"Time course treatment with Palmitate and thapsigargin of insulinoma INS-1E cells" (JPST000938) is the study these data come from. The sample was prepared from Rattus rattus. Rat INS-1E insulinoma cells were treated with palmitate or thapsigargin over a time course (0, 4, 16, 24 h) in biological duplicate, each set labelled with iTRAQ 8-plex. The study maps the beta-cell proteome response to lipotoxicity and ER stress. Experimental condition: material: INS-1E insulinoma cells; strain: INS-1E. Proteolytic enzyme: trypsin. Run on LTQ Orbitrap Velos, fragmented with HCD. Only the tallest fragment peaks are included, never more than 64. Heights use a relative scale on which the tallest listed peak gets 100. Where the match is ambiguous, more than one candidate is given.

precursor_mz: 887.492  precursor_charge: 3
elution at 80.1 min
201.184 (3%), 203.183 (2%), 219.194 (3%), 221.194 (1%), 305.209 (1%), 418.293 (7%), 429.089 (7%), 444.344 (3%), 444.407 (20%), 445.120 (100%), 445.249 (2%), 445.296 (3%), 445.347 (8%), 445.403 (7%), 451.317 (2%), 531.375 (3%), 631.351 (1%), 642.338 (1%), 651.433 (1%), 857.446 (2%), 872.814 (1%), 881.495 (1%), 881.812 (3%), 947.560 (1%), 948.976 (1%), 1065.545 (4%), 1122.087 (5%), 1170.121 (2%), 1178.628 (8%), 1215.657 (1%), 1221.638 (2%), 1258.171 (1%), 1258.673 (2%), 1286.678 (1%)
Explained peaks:
  451.317 y_1
  651.433 y_3
  1215.657 y_8
  1286.678 y_9
  857.446 y_13 2+
  1065.545 y_17 2+
  1122.087 y_18 2+
  418.293 b_1
  531.375 b_2
  947.560 b_6
  881.495 precursor-H2O 3+
  881.812 precursor-NH3 3+
  305.209 intact tag
Ranked matches: {"(itraq8)-LISLTDENALAGNEELTVK(itraq8), carrying a sodium ion in place of a proton (+21.982 Da) at an undetermined site": "about even, 40%"}
Observed mass: 2659.454 Da